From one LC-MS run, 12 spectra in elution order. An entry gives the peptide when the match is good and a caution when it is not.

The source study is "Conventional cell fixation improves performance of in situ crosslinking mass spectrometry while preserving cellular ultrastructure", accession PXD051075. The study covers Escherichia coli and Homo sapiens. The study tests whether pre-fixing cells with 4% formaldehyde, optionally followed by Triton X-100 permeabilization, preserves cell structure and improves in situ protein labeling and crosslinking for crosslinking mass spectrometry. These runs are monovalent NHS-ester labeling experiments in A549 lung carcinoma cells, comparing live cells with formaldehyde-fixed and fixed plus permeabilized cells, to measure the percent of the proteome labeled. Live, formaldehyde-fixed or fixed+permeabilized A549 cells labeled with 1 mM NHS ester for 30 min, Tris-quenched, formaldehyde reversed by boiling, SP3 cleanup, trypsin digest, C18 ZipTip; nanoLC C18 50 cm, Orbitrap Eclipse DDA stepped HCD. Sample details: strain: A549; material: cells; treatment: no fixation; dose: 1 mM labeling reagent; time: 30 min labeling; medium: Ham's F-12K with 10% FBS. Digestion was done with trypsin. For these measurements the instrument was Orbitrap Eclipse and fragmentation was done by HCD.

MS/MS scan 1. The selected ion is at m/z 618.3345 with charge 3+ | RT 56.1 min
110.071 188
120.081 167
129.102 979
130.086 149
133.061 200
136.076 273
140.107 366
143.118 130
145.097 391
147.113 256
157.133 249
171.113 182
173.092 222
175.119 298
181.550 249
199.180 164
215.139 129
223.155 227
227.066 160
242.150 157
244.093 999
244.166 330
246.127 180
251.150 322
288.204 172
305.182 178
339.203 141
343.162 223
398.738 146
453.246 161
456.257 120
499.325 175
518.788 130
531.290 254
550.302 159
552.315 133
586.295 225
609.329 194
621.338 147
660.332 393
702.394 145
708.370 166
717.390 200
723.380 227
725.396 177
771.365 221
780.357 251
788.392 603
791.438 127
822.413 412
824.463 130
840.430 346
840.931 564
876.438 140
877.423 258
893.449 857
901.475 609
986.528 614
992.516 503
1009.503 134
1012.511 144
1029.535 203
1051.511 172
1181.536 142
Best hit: GSKPGK[+56.0262]NVQLQENEIR
Estimated probability: 0.70
Alternatives: GSK[+56.0262]PGKNVQLQENEIR (prob. 0.20)
Same sequence; the site is what is uncertain.
Protein match: Serine/threonine-protein phosphatase PP1-gamma catalytic subunit (PPP1CC, P36873)
Explained peaks (best match):
  175.119 y1
  288.204 y2
  531.290 y4
  660.332 y5
  708.370 b7-NH3
  725.396 b7
  771.365 y6-NH3
  788.392 y6
  824.463 b8
  901.475 y7
  1012.511 y8-NH3
  1029.535 y8

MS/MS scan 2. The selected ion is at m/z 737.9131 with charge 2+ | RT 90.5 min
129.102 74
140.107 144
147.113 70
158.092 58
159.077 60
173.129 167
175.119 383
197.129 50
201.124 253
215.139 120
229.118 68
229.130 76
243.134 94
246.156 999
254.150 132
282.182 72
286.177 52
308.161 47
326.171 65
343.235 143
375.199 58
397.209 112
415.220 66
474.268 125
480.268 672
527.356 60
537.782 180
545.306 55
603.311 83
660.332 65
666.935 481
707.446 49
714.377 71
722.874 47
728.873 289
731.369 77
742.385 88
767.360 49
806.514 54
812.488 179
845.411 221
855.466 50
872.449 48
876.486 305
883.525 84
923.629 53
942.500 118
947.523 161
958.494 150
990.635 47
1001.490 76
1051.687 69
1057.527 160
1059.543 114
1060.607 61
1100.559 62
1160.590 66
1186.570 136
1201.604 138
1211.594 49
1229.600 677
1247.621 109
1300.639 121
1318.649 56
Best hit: EITALAPSTM[+15.9949]K[+56.0262]IK
Estimated probability: 0.40
Alternatives: none
Explained peaks:
  129.102 y1-H2O
  147.113 y1
  215.139 a2
  243.134 b2
  326.171 b3-H2O
  397.209 b4-H2O
  415.220 b4
  474.268 y8²⁺
  527.356 y4-CH4SO
  812.488 y7-CH4SO
  876.486 y7
  883.525 y8-CH4SO
  947.523 y8
  1060.607 y9

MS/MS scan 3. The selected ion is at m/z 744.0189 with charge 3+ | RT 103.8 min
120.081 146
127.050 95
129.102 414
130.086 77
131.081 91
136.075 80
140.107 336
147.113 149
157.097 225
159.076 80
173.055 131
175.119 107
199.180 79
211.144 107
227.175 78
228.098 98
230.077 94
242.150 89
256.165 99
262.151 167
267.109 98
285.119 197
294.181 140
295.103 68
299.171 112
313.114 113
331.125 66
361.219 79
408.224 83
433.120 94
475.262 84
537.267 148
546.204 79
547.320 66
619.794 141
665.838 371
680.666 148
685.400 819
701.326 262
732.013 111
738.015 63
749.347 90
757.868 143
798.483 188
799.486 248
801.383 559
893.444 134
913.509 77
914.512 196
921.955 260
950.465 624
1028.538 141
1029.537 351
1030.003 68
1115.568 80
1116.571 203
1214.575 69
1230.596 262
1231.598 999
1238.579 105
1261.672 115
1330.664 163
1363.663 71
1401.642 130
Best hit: GDGTGGK[+56.0262]SIYGERFPDENFK
Estimated probability: 0.90
Alternatives: none
Monoisotopic mass: 2229.0338 Da
Share of listed intensity explained: 38%
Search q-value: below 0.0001
Protein match: Peptidyl-prolyl cis-trans isomerase B (PPIB, P23284)
Explained peaks:
  120.081 immonium F
  129.102 y1-H2O
  130.086 y1-NH3
  136.075 immonium Y
  147.113 y1
  173.055 b2
  230.077 b3
  294.181 y2
  299.171 internal GGK[+56.0262]
  313.114 b4-H2O
  331.125 b4
  408.224 y3
  537.267 y4
  619.794 y10²⁺
  701.326 y11²⁺
  738.015 precursor-H2O³⁺
  749.347 y6
  757.868 y12²⁺
  801.383 y13²⁺
  893.444 y14²⁺
  921.955 y15²⁺
  950.465 y16²⁺
  1238.579 y10
  1401.642 y11

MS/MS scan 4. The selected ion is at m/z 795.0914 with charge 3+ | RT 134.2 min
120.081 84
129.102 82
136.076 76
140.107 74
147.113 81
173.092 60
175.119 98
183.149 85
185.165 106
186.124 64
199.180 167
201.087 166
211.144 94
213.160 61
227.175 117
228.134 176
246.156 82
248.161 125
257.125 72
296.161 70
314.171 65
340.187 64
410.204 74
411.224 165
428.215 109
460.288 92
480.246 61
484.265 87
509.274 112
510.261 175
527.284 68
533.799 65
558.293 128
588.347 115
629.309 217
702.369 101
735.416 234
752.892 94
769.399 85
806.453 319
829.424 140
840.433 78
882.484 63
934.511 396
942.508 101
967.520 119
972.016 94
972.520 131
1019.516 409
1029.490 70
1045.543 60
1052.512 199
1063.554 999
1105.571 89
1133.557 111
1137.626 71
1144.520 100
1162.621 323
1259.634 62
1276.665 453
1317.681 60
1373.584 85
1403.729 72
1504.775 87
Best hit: LIGDAAK[+56.0262]NQVALNPQNTVFDAK
Estimated probability: 0.35
Alternatives: none
Explained peaks:
  120.081 immonium F
  129.102 y1-H2O
  147.113 y1
  199.180 a2
  227.175 b2
  480.246 y4
  484.265 b9²⁺
  510.261 y9²⁺
  533.799 b10²⁺
  967.520 b9
  1019.516 y9
  1133.557 y10
  1137.626 b11
  1317.681 y12

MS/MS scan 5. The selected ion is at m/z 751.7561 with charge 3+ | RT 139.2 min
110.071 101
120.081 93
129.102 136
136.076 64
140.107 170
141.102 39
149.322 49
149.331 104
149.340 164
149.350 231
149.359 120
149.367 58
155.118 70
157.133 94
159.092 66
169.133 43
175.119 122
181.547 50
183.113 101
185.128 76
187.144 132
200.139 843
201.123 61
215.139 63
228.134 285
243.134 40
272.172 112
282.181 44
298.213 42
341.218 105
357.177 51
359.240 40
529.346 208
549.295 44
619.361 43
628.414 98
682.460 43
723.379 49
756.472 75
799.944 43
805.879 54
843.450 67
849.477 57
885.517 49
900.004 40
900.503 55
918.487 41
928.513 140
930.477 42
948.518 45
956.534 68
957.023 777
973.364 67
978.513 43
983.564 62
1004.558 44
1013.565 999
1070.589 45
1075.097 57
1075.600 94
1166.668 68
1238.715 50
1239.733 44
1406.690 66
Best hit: NILGGTVFREPIIC[+57.0215]K[+56.0262]NIPR
Estimated probability: 0.80
Alternatives: none
Explained peaks:
  120.081 immonium F
  175.119 y1
  183.113 internal TV-H2O
  200.139 a2
  201.123 internal TV
  228.134 b2
  272.172 y2
  341.218 b3
  799.944 y12²⁺
  843.450 y6
  849.477 y13²⁺
  900.004 y14²⁺
  900.503 y14²⁺ M+1
  928.513 y15²⁺
  948.518 y16-NH3²⁺
  956.534 y7
  957.023 y16²⁺
  1004.558 y17-H2O²⁺
  1013.565 y17²⁺
  1166.668 y9

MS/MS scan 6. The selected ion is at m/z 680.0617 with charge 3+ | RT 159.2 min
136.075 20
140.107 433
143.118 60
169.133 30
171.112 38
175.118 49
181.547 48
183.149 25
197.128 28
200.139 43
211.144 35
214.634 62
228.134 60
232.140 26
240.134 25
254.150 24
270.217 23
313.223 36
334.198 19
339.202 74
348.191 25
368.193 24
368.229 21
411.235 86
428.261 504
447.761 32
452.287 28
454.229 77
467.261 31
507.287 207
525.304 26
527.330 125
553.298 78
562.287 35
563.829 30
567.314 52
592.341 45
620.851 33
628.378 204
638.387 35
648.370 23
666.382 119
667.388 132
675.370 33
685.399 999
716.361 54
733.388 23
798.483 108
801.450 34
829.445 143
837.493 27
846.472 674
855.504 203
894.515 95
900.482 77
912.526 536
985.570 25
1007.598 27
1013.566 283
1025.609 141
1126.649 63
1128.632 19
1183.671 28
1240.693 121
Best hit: LPLQDVYK[+56.0262]IGGIGTVPVGR
Estimated probability: 0.90
Alternatives: none
Monoisotopic mass: 2037.1623 Da
Share of listed intensity explained: 78%
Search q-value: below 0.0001
Explained peaks:
  136.075 immonium Y
  143.118 internal IG-CO
  169.133 internal VP-CO
  171.112 internal IG
  175.118 y1
  183.149 a2
  197.128 internal VP
  211.144 b2
  214.634 y4²⁺
  228.134 internal IGG
  232.140 y2
  254.150 internal PVG
  334.198 y7-H2O²⁺
  339.202 internal PLQ
  348.191 internal YK[+56.0262]
  411.235 y4-NH3
  428.261 y4
  447.761 y10-H2O²⁺
  452.287 b4
  454.229 internal PLQD
  507.287 b8²⁺
  527.330 y5
  553.298 internal PLQDV
  562.287 internal DVYK[+56.0262]
  563.829 b9²⁺
  567.314 b5
  592.341 b10²⁺
  620.851 b11²⁺
  628.378 y6
  638.387 a6
  648.370 b6-H2O
  666.382 b6
  667.388 y7-H2O
  685.399 y7
  716.361 internal PLQDVY
  798.483 y8
  801.450 a7
  829.445 b7
  837.493 y9-H2O
  855.504 y9
  894.515 y10-H2O
  912.526 y10
  985.570 a8
  1007.598 y11-H2O
  1013.566 b8
  1025.609 y11
  1126.649 b9
  1183.671 b10
  1240.693 b11

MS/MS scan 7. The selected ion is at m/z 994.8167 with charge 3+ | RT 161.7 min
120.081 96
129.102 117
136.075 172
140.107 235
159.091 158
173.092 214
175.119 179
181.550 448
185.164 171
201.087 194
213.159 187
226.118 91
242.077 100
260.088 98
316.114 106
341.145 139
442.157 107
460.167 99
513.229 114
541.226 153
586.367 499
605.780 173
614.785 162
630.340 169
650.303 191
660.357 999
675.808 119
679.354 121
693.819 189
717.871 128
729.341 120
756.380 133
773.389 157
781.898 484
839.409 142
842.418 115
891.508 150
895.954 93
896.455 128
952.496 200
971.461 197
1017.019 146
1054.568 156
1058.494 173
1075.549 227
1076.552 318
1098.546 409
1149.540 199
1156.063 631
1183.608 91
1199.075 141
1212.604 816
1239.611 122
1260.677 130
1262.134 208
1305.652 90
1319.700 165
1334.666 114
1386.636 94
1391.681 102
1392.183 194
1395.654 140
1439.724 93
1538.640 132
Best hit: AEDGSVIDYELIDQDARDLYDAGVK[+56.0262]R
Estimated probability: 0.75
Alternatives: none
Explained peaks:
  136.075 immonium Y
  173.092 a2
  175.119 y1
  185.164 internal VI-CO
  201.087 b2
  213.159 internal VI
  242.077 internal DGS-H2O
  260.088 internal DGS
  316.114 b3
  442.157 b5-H2O
  460.167 b5
  541.226 b6-H2O
  586.367 y5
  660.357 y11²⁺
  717.871 y12²⁺
  773.389 y13-NH3²⁺
  781.898 y13²⁺
  839.409 y14²⁺
  895.954 y15²⁺
  896.455 y15²⁺ M+1
  952.496 y16²⁺
  1017.019 y17²⁺
  1075.549 y9-NH3
  1098.546 y18²⁺
  1156.063 y19²⁺
  1212.604 y20²⁺
  1262.134 y21²⁺
  1305.652 y22²⁺
  1319.700 y11
  1391.681 y24²⁺
  1392.183 y24²⁺ M+1
  1395.654 b25-H2O²⁺

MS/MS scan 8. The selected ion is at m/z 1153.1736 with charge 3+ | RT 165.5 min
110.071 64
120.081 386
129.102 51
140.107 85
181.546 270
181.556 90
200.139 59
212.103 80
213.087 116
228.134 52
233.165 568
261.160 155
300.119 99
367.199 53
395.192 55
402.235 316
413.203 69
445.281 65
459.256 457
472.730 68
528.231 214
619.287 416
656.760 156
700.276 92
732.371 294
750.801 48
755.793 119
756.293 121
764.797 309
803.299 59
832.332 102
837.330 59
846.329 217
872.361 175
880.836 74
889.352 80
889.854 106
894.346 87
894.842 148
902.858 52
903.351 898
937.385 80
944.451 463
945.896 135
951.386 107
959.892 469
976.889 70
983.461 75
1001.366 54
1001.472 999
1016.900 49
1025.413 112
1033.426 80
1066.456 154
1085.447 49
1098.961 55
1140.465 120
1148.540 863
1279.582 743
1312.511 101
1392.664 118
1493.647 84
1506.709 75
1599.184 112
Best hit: LFPN[+0.9840]SLDQTDMHGDSEYNIMFGPDIC[+57.0215]GPGTK
Estimated probability: 0.60
Alternatives: LFPNSLDQ[+0.9840]TDMHGDSEYNIMFGPDIC[+57.0215]GPGTK (prob. 0.05)
Same sequence; the site is what is uncertain.
Explained peaks (best match):
  110.071 immonium H
  120.081 immonium F
  129.102 y1-H2O
  200.139 internal NI-CO
  212.103 internal GPG
  213.087 internal PN[+0.9840]
  228.134 internal NI
  233.165 a2
  261.160 b2
  300.119 internal PN[+0.9840]S
  402.235 y4
  413.203 internal PN[+0.9840]SL
  459.256 y5
  472.730 y9²⁺
  528.231 internal PN[+0.9840]SLD
  619.287 y6
  732.371 y7
  944.451 y9
  983.461 y10-H2O
  1001.472 y10
  1033.426 b18²⁺
  1066.456 y29³⁺
  1148.540 y11
  1279.582 y12
  1392.664 y13
  1506.709 y14
  1599.184 y29²⁺

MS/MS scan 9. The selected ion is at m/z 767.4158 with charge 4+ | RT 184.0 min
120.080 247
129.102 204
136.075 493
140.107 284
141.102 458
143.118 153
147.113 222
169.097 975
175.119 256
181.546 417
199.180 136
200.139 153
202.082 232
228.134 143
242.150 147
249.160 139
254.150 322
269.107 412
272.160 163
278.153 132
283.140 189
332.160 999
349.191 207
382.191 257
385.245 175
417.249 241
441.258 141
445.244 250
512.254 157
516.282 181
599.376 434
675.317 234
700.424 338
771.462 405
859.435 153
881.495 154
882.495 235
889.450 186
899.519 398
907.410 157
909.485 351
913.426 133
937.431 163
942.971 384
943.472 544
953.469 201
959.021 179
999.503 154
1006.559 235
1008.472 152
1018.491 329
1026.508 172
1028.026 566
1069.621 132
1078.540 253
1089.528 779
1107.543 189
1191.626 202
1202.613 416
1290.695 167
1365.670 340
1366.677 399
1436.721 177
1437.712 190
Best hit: MHITDMK[+56.0262]LPHLPGLEDLGIQATPLELK
Estimated probability: 0.35
Alternatives: none
Explained peaks:
  129.102 y1-H2O
  147.113 y1
  269.107 b2
  382.191 b3
  441.258 y8-H2O²⁺
  599.376 y5
  700.424 y6
  771.462 y7
  882.495 y8-NH3
  899.519 y8
  913.426 b7
  942.971 b16²⁺
  943.472 b16²⁺ M+1
  1026.508 b8
  1028.026 b18²⁺
  1069.621 y10

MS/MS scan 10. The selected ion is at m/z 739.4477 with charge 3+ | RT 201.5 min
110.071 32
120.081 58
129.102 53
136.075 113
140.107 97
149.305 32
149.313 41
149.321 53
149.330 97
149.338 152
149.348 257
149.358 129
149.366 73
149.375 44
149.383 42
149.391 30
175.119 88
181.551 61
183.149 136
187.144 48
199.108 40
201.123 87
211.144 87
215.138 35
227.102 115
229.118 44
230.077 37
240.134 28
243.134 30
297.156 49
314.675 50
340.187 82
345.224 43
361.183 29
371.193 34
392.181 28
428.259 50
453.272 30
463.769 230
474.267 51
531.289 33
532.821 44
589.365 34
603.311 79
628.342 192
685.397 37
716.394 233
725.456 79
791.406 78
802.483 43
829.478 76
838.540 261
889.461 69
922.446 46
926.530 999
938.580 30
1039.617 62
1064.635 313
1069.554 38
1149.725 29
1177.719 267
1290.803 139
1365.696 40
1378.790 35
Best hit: KLGEK[+56.0262]ILPEIIPILEEGLR
Estimated probability: 0.85
Alternatives: none
Monoisotopic mass: 2215.3192 Da
Share of listed intensity explained: 60%
Protein match: Stalled ribosome sensor GCN1 (GCN1, Q92616)
Explained peaks:
  175.119 y1
  183.149 internal LP-CO
  199.108 internal PE-CO
  211.144 internal LP
  215.138 internal EI-CO
  227.102 internal PE
  243.134 internal EI
  340.187 internal LPE
  345.224 y3
  371.193 internal GEK[+56.0262]
  453.272 internal ILPE
  463.769 y8²⁺
  474.267 y4
  532.821 b9²⁺
  589.365 b10²⁺
  603.311 y5
  716.394 y6
  725.456 b6
  829.478 y7
  838.540 b7
  926.530 y8
  1039.617 y9
  1064.635 b9
  1149.725 a10
  1177.719 b10
  1290.803 b11
  1378.790 y12

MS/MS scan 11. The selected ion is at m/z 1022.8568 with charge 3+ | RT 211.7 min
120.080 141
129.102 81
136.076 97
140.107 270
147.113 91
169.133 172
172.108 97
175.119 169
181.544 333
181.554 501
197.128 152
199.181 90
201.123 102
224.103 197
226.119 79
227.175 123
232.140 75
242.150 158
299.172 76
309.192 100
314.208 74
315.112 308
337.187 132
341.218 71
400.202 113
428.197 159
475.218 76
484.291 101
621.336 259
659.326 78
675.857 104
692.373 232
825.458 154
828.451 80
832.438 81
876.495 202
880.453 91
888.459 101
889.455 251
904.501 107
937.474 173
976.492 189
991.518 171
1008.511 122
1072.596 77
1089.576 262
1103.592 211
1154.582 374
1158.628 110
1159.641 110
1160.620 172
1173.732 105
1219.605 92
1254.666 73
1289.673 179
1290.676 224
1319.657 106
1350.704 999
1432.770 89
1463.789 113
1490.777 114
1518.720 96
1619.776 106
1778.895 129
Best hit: WLK[+56.0262]GQGVYLGMPGC[+57.0215]LPVYDALAGEFIR
Estimated probability: 0.35
Alternatives: none
Explained peaks:
  120.080 immonium F
  136.076 immonium Y
  175.119 y1
  242.150 internal LAG
  315.112 internal PGC[+57.0215]
  428.197 internal PGC[+57.0215]L
  475.218 internal PVYD
  484.291 b3
  621.336 y5
  675.857 y12²⁺
  692.373 y6
  825.458 b7
  876.495 y8
  880.453 y16-H2O²⁺
  889.455 y16²⁺
  991.518 y9
  1154.582 y10
  1158.628 b10
  1289.673 b11
  1290.676 b11 M+1
  1350.704 y12
  1463.789 y13

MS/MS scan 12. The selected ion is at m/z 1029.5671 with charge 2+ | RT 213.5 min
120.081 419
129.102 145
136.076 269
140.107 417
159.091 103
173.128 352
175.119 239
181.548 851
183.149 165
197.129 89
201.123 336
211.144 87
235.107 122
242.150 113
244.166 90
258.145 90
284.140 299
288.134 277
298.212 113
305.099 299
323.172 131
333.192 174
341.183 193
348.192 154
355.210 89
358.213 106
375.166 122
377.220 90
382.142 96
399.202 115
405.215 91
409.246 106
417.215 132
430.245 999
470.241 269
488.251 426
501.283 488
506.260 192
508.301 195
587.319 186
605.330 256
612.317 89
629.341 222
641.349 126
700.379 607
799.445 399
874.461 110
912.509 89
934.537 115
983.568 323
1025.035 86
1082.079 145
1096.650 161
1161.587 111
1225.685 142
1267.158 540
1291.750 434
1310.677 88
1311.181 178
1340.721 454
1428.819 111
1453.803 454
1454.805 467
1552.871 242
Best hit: SIFSAVLDELK[+56.0262]VAQAPWK
Estimated probability: 0.90
Alternatives: none
Monoisotopic mass: 2057.1197 Da
Share of listed intensity explained: 57%
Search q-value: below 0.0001
Protein match: Carbamoyl-phosphate synthase [ammonia], mitochondrial (CPS1, P31327)
Explained peaks:
  120.081 immonium F
  129.102 y1-H2O
  159.091 immonium W
  173.128 a2
  201.123 b2
  235.107 internal FS
  258.145 internal SAV
  284.140 internal PW
  298.212 internal LK[+56.0262]
  333.192 y2
  348.192 b3
  405.215 internal FSAV
  417.215 b4-H2O
  430.245 y3
  488.251 b5-H2O
  501.283 y4
  506.260 b5
  587.319 b6-H2O
  605.330 b6
  612.317 y5-NH3
  629.341 y5
  700.379 y6
  799.445 y7
  983.568 y8
  1096.650 y9
  1225.685 y10
  1340.721 y11
  1453.803 y12
  1454.805 y12 M+1
  1552.871 y13